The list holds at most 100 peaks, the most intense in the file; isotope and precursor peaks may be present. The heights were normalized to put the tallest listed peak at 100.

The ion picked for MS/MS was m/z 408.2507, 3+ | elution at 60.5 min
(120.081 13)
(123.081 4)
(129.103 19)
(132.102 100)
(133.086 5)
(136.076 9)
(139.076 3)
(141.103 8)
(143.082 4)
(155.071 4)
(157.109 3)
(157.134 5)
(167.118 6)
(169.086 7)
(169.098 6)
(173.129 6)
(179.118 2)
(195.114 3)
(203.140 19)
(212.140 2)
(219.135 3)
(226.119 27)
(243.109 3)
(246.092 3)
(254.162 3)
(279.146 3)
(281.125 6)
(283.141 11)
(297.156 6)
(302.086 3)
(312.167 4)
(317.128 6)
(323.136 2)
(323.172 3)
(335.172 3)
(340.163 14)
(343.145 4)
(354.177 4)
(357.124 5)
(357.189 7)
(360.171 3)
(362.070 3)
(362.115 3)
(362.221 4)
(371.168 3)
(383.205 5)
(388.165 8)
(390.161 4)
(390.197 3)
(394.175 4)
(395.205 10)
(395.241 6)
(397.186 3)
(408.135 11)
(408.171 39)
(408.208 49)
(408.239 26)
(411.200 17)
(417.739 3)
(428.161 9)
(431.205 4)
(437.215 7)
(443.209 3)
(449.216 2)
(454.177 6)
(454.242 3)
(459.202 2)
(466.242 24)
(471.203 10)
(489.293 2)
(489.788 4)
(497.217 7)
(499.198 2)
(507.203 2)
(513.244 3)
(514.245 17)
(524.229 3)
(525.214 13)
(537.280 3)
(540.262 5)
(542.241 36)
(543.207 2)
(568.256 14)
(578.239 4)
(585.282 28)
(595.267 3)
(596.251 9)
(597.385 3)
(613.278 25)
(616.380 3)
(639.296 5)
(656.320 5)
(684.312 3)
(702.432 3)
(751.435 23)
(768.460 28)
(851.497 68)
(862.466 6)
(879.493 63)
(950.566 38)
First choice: RPRVQNQVIL
Probability correct: 0.95
Other possibilities: none
Calculated monoisotopic mass: 1221.7306 Da | Precursor error: -0.3 ppm | Intensity explained: 26% | Bond coverage: 5 of 9
Identified fragments: y1 132.102, a7 851.497, b7 879.493, b6 751.435, b7-17 862.466, b8^2 489.788, int. QNQ 371.168, b2 254.162

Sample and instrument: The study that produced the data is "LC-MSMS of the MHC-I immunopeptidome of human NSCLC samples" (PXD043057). The origin of the sample is Homo sapiens. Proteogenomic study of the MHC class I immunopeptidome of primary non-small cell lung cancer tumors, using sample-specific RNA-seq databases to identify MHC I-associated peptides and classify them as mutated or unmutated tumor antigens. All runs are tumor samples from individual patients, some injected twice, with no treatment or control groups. Experimental condition: material: lung tumor tissue; clinical group: non-small cell lung carcinoma; extract: MHC class I immunoprecipitation (W6/32), eluted peptides. A protease was not used on the sample before the peptides were measured. Mass spectrometer used: orbitrap.